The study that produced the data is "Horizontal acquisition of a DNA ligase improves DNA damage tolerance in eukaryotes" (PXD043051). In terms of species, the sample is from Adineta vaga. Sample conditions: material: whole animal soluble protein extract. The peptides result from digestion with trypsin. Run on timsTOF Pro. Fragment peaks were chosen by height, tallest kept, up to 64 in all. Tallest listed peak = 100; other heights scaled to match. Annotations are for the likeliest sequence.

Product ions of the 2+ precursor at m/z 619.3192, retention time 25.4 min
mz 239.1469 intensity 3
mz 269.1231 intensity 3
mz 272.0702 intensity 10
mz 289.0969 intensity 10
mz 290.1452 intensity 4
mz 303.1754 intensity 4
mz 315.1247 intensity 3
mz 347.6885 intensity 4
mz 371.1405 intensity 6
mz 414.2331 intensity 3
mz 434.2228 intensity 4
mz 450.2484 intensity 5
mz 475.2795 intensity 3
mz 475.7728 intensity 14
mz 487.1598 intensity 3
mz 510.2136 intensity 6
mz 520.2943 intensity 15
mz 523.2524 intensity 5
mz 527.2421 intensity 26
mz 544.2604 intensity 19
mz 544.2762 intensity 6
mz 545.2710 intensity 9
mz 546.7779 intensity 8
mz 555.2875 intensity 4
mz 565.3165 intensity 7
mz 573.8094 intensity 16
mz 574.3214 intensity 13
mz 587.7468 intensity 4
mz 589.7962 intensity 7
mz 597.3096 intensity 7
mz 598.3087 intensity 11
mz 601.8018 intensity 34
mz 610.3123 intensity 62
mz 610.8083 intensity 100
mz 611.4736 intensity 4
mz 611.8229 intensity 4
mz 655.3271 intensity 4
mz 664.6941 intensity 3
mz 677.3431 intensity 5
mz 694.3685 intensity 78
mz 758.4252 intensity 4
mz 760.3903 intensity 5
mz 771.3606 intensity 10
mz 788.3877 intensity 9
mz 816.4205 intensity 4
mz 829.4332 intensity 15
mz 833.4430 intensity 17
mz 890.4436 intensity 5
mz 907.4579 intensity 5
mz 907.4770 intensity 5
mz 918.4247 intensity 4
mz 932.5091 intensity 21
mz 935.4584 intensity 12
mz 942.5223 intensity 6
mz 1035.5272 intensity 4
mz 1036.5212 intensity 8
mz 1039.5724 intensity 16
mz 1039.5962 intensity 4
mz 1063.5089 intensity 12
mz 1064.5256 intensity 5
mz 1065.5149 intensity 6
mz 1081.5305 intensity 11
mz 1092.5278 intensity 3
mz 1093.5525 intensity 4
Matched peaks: 303.1754 (y2 +QR); 450.2484 (y3 +F); 597.3096 (y4 +F); 694.3685 (y5 +P); 347.6885 (y5++); 475.2795 (y7++ +VR); 555.2875 (y8++ +C[Carbamidomethyl]); 289.0969 (b2 +QC[Carbamidomethyl]); 544.2604 (b4 +VR); 788.3877 (b6 +PF); 935.4584 (b7 +F); 1063.5089 (b8 +Q); 677.3431 (y5-NH3); 833.4430 (y6-NH3); 932.5091 (y7-NH3); 1092.5278 (y8-NH3); 546.7779 (y8-NH3++); 272.0702 (b2-NH3); 371.1405 (b3-NH3); 527.2421 (b4-NH3); 771.3606 (b6-NH3); 918.4247 (b7-NH3); 523.2524 (b8-H2O++); 760.3903 (a6); 907.4579 (a7); 1035.5272 (a8); 610.3123 (precursor-H2O++); 610.8083 (precursor-NH3++)
Best match: QC[Carbamidomethyl]VRPFFQR
Match probability: 0.99
Alternative assignments: nothing close
Modified residues: carbamidomethylation on C2
Calculated monoisotopic mass: 1236.6186 Da
Precursor mass error: +4.2 ppm
Explained intensity: 63%
Cleavages seen: 7 of 8
Neutral mass: 1236.624 Da
Order not fixed by the main ion series: V3-R4